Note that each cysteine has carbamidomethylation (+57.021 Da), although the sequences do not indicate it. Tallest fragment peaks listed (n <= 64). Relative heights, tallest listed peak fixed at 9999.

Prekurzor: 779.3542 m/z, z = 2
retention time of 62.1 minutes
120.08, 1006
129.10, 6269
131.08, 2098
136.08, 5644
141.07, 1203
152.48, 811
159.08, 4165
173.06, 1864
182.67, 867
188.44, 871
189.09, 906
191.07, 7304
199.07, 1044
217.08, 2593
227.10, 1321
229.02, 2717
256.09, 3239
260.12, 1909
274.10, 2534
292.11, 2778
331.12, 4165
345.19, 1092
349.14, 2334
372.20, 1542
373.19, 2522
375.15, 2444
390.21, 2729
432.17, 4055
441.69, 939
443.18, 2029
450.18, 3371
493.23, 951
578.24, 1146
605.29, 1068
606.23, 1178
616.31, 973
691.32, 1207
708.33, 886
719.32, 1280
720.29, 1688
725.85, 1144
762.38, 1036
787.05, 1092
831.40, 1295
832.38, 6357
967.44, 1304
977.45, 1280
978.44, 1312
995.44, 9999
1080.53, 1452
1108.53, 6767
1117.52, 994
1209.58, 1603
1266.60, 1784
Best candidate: KFNPETDYLTGTDG, high, 99%
Mods: none | Monoisotopic mass: 1556.6995 Da | Explained intensity: 76% | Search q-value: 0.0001 | From protein: Aconitate hydratase, mitochondrial (ACO2, Q99798) | Position in protein: 506-519 | Neutral mass: 1556.694 Da
Marked peaks:
* 120.08 = immonium F
* 131.08 = int(TG-CO)
* 136.08 = immonium Y
* 141.07 = int(TG-H2O)
* 159.08 = int(TG)
* 173.06 = y(2)-H2O
* 189.09 = int(TD-CO)
* 191.07 = y(2)
* 199.07 = int(TD-H2O)
* 217.08 = int(TD)
* 227.10 = int(PE)
* 260.12 = int(TGT)
* 274.10 = y(3)-H2O
* 292.11 = y(3)
* 331.12 = y(4)-H2O
* 349.14 = y(4)
* 372.20 = b(3)-H2O
* 373.19 = b(3)-NH3
* 375.15 = int(TGTD)
* 390.21 = b(3)
* 432.17 = y(5)-H2O
* 443.18 = int(PETD)
* 450.18 = y(5)
* 493.23 = int(TDYL)
* 605.29 = b(10) 2+
* 616.31 = b(5)
* 719.32 = int(PETDYL)
* 832.38 = b(7)
* 977.45 = b(8)-H2O
* 978.44 = b(8)-H2O iso1
* 995.44 = b(8)
* 1080.53 = a(9)
* 1108.53 = b(9)
* 1209.58 = b(10)
* 1266.60 = b(11)

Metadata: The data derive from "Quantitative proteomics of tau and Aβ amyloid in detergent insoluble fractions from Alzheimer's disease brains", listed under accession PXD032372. This sample is of Homo sapiens origin. Experimental condition: material: frontal cortex; clinical group: Alzheimer's disease. Digestion protease: Lys-N. Instrument and fragmentation method: Orbitrap Eclipse, HCD.